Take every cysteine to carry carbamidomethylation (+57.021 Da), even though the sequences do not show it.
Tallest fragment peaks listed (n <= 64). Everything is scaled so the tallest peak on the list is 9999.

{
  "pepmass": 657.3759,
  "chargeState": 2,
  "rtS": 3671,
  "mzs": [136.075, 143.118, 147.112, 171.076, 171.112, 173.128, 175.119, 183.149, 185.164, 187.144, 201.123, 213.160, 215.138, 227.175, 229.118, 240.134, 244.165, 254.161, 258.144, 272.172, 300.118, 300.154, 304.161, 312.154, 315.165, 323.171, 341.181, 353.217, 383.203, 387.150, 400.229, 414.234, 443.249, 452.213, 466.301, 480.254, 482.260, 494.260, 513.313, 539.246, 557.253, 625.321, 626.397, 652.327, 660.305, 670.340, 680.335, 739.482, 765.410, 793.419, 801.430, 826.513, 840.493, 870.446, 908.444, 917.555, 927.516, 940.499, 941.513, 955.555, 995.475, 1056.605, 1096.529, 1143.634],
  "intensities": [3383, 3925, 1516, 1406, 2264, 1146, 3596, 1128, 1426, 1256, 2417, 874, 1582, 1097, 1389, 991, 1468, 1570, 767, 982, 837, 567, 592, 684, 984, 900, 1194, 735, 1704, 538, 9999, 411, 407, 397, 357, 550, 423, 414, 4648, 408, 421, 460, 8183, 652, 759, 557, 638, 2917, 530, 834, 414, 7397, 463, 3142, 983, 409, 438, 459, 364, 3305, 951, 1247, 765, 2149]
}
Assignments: 400.229 = y3+ +PRQ; 513.313 = y4+ +I; 626.397 = y5+ +L; 739.482 = y6+ +I; 826.513 = y7+ +S; 955.555 = y8+ +E; 1056.605 = y9+ +T; 1143.634 = y10+ +S; 171.112 = b2+ +GL; 258.144 = b3+ +S; 801.430 = b8+; 383.203 = y3-NH3+; 240.134 = b3-H2O+; 341.181 = b4-H2O+; 557.253 = b6-H2O+; 670.340 = b7-H2O+; 143.118 = a2+; 173.128 = int(LS-CO); 201.123 = int(LS); 227.175 = int(IL); 254.161 = int(PR); 443.249 = int(ESIL)
Putative IDs:
1. GLSTESILIPRQ, very strong
Elemental formula: C57H100N16O19
Precursor error: +1.7 ppm
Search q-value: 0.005
Observed mass: 1312.737 Da
Peptide ends: one end was not made by the enzyme
Order taken from the database: G1-L2, P10-Q12

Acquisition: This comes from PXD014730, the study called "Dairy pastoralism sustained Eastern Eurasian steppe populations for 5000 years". Species: Homo sapiens. Conditions of this sample: material: dental calculus; extract: demineralized, SP3 protein extraction. Digest: trypsin. Measurements were performed with Q Exactive as the instrument.